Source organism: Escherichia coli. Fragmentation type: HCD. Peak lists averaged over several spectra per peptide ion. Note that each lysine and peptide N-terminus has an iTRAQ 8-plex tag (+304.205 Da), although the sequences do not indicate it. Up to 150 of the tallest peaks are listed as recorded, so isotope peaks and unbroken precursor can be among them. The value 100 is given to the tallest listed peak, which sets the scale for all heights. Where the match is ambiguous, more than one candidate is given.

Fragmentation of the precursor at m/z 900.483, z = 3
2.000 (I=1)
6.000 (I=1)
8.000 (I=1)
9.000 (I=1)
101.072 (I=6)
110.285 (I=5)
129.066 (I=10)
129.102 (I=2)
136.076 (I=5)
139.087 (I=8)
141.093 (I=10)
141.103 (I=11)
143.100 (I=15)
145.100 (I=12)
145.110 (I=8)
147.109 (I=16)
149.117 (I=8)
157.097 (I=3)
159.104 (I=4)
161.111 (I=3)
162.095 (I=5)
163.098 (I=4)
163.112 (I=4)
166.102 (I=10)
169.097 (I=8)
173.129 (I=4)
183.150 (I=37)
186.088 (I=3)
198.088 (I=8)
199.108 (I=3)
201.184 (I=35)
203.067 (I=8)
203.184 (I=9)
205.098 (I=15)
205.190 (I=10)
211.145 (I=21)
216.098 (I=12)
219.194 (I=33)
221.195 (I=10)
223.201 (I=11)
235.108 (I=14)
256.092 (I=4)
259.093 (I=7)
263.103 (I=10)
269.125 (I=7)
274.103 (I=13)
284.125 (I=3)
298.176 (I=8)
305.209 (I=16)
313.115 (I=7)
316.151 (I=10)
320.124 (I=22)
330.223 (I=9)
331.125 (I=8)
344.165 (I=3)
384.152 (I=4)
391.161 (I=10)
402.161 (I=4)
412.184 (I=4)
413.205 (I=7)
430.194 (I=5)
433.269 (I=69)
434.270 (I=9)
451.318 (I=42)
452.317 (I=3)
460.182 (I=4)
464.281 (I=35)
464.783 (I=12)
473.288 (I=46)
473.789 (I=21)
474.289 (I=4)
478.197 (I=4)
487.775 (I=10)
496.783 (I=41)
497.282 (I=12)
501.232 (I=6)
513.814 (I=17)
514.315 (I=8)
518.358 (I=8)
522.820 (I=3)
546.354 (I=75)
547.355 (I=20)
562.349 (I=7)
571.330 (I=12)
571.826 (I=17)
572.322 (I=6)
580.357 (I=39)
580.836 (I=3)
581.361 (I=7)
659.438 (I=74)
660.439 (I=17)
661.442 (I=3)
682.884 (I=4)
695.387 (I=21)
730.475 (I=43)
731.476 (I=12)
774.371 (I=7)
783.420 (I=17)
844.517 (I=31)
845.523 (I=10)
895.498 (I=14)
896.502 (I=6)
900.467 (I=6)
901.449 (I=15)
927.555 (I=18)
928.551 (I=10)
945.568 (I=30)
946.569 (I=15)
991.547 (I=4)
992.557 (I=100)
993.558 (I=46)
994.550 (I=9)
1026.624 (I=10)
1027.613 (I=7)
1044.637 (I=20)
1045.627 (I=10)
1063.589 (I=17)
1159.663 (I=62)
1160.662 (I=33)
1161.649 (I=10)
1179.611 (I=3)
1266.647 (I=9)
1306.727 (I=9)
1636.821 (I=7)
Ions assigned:
y1 451.318
y2 580.357
y3 695.387
y5 895.498
y6 992.557
y6^2+ 496.783
y7 1063.589
b1 433.269
b2 546.354
b3 659.438
b4 730.475
b5 844.517
b6 945.568
b7 1044.637
b8 1159.663
b9 1306.727
b13 1636.821
y2-H2O 562.349
y6-H2O^2+ 487.775
b6-H2O 927.555
b7-H2O 1026.624
b7-NH3 1027.613
a2 518.358
internal-GA 129.066
internal-AP-CO 141.103
internal-AP 169.097
internal-PL-CO 183.150
internal-AN 186.088
internal-NT-H2O 198.088
internal-SD 203.067
internal-FG 205.098
internal-PL 211.145
internal-NT 216.098
internal-DF-CO 235.108
internal-ASD-H2O 256.092
internal-DF 263.103
internal-ASD 274.103
internal-DAP 284.125
internal-PLS 298.176
internal-TVD 316.151
internal-DFG 320.124
internal-GASD 331.125
internal-DFGA 391.161
internal-PLSD 413.205
internal-NTVD 430.194
immonium Q 101.072
cleaved tag 305.209
b1 isotope 434.270
y1 isotope 452.317
y6^2+ isotope 497.282
b2 isotope 547.355
y2 isotope 581.361
b3 isotope 660.439
b3 2nd isotope 661.442
b4 isotope 731.476
b5 isotope 845.523
y5 isotope 896.502
b6-H2O isotope 928.551
b6 isotope 946.569
y6 isotope 993.558
y6 2nd isotope 994.550
b7 isotope 1045.627
b8 isotope 1160.662
b8 2nd isotope 1161.649
Peptide call: QIIANTVDFGASDAPLSDEK
Conf.: almost certain
Modifications: only the fixed ones; Intensity explained: 70%; Cleavages seen: 15 of 19; Protein match: Phosphate-binding protein PstS (pstS, P0AG82); Residues: 69-88; Protein's organism: Escherichia coli; Order taken from the database: G10-D13, L16-S17